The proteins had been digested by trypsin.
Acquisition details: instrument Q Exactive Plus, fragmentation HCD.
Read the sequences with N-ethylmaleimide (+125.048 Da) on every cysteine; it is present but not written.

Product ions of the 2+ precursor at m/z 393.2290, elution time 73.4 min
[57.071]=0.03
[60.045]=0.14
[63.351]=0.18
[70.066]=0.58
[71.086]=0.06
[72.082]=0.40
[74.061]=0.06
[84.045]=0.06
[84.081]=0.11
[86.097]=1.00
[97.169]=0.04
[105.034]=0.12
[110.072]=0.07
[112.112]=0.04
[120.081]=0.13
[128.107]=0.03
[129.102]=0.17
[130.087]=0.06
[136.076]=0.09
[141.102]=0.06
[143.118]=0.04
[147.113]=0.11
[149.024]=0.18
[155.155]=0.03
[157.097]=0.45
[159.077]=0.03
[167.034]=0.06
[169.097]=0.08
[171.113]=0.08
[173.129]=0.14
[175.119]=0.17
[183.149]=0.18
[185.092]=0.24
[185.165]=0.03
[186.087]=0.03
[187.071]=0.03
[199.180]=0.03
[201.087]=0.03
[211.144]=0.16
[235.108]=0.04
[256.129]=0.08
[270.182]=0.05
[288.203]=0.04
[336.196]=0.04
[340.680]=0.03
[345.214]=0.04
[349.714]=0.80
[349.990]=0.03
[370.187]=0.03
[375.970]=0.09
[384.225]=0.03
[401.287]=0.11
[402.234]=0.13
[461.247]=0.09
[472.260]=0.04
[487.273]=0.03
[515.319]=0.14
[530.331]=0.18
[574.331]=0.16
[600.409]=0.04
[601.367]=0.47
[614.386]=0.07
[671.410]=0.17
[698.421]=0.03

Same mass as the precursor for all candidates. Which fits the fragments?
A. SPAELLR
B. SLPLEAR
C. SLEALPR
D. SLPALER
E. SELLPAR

The answer is A, SPAELLR. b and y ions matched to peaks: 9 for A, 3 for B, 3 for C, 3 for D and 3 for E.

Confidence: 99%
Ion assignments: imm(L/I) 86.097; y6^2 349.714; imm(P) 70.066; y5 601.367; a2 157.097; b2 185.092; y4 530.331; y1 175.119; a1 60.045; y3 401.287; int PA 169.097; b3 256.129; imm(E-H2O) 84.045; int PA-CO 141.102; y2 288.203; y6 698.421; int AE 201.087; precursor-H2O^2 384.225